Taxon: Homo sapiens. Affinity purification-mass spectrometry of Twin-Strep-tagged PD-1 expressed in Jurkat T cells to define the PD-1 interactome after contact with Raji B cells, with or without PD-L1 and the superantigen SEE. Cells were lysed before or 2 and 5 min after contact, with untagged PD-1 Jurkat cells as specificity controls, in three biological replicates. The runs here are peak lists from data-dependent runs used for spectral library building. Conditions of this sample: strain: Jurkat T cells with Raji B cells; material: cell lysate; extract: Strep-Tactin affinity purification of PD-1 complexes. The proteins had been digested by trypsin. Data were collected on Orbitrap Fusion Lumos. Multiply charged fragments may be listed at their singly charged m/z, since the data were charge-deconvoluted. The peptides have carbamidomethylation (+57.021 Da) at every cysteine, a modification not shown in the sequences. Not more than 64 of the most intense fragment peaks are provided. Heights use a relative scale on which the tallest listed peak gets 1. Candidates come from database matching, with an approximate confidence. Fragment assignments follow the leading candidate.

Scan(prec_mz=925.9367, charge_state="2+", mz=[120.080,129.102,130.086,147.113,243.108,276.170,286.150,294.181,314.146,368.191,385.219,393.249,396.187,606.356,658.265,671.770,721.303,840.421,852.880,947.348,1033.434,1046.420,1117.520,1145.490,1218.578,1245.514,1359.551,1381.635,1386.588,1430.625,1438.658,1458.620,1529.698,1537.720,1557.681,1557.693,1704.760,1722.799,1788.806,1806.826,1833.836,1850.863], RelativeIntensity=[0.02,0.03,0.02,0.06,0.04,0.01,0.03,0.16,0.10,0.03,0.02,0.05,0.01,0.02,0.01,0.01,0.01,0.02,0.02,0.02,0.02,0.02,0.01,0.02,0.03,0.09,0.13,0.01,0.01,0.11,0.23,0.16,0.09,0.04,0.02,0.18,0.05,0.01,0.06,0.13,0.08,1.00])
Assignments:
* 147.113 = y1+
* 294.181 = y2+
* 393.249 = y3+
* 606.356 = y5+
* 840.421 = y7+
* 1117.520 = y9+
* 1218.578 = y10+
* 1381.635 = y11+
* 1438.658 = y12+
* 1537.720 = y13+
* 1722.799 = y15+
* 243.108 = b3+
* 314.146 = b4+
* 1245.514 = b12+
* 1359.551 = b13+
* 1458.620 = b14+
* 1557.693 = b15+
* 1704.760 = b16+
* 129.102 = y1-H2O+
* 130.086 = y1-NH3+
* 276.170 = y2-H2O+
* 396.187 = b5-NH3+
* 286.150 = a4+
* 1430.625 = a14+
* 1529.698 = a15+
* 1850.863 = parent+
* 120.080 = Imm-F
Putative peptide: GANAVGYTNYPDNVVFK and a sodium ion in place of a proton (+21.982 Da), position not fixed by the fragments - 0.90
Protein match: Pyruvate carboxylase, mitochondrial (PC, P11498)
Organism: Homo sapiens